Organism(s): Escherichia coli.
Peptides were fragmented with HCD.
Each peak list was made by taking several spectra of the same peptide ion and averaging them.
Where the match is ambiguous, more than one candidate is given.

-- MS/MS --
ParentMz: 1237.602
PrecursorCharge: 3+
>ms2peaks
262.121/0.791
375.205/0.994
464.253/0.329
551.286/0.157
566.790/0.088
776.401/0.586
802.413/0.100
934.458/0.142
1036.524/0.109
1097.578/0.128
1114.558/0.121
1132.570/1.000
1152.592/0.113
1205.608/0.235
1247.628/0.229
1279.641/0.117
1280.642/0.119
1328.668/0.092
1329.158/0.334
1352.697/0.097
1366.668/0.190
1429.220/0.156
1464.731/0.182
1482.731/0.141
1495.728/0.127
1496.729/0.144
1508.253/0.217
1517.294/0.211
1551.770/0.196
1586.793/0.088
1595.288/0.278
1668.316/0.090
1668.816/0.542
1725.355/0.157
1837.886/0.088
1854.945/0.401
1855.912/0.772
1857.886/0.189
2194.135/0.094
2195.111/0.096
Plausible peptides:
1) NFIFSSSATVYGDQ(deam)PKIPYVESFPTGTPQSPYGK: 99%
Mods: deamidation on Q14
Formula: C172H248N38O54
Calculated mass: 3709.7828 Da
Bonds covered: 17 of 33
Organism: Escherichia coli
Residues the ladder does not order: N1-F2, T9-V10, G12-V20, P24-T25, G26-T27, P28-Q29, P31-K34
Marked peaks:
m/z 262.121: b(2)
m/z 375.205: b(3)
m/z 464.253: y(4)
m/z 551.286: y(5)
m/z 566.790: y(11)++
m/z 776.401: y(7)
m/z 934.458: y(9)
m/z 1036.524: b(10)-H2O
m/z 1114.558: y(11)-H2O
m/z 1132.570: y(11)
m/z 1152.592: y(21)-H2O++
m/z 1247.628: y(23)++
m/z 1279.641: y(12)
m/z 1280.642: y(12) iso1
m/z 1329.158: y(24)++
m/z 1366.668: y(13)
m/z 1429.220: y(26)++
m/z 1464.731: y(27)++
m/z 1495.728: y(14)
m/z 1496.729: y(14) iso1
m/z 1508.253: y(28)++
m/z 1551.770: y(29)++
m/z 1586.793: y(30)-NH3++
m/z 1595.288: y(30)++
m/z 1668.816: y(31)++
m/z 1725.355: y(32)++
m/z 1837.886: y(17)-NH3
m/z 1855.912: p++